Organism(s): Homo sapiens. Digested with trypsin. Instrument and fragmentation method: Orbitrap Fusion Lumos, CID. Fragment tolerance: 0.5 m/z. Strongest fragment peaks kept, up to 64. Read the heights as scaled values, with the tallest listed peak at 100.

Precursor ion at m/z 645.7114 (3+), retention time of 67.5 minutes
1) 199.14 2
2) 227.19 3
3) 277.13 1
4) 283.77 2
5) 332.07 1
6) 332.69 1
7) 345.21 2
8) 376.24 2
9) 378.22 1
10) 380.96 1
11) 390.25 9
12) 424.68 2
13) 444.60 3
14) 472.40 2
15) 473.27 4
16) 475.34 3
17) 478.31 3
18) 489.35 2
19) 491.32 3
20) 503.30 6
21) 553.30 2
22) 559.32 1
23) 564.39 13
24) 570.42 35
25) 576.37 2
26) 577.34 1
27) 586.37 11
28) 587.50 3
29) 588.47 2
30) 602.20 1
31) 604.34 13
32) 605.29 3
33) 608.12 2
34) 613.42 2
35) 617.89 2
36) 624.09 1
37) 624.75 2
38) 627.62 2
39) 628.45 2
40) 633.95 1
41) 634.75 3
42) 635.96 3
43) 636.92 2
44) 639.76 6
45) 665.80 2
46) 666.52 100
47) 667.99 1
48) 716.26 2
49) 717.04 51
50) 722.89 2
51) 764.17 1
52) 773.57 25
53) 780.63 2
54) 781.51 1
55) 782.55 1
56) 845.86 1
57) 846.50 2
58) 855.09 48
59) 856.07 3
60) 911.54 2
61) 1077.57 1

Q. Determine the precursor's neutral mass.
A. The neutral mass is 1934.112 Da, from (m/z − 1.00728) × 3.

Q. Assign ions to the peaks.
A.
376.24 y1 +K[TMT6plex]
491.32 y2 +D
424.68 y3++ +K[TMT6plex]
666.52 y7++
444.60 y7+++
717.04 y8++ +T
478.31 y8+++
773.57 y9++ +L
855.09 y10++ +Y
570.42 y10+++
227.19 b2 +IL
390.25 b3 +Y
503.30 b4 +L
604.34 b5 +T
473.27 y2-H2O
564.39 y10-H2O+++
586.37 b5-H2O
199.14 a2
475.34 a4
576.37 a5
639.76 parent-H2O+++
587.50 b5-H2O M+1
605.29 b5 M+1

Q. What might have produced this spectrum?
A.
* ILYLTPEQEK[TMT6plex]DK[TMT6plex] (prob. 0.99)

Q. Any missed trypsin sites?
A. Yes, 1: after K10.

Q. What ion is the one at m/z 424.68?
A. Peak m/z 424.68 -> y3++: the last 3 residues (KDK), charge 2+.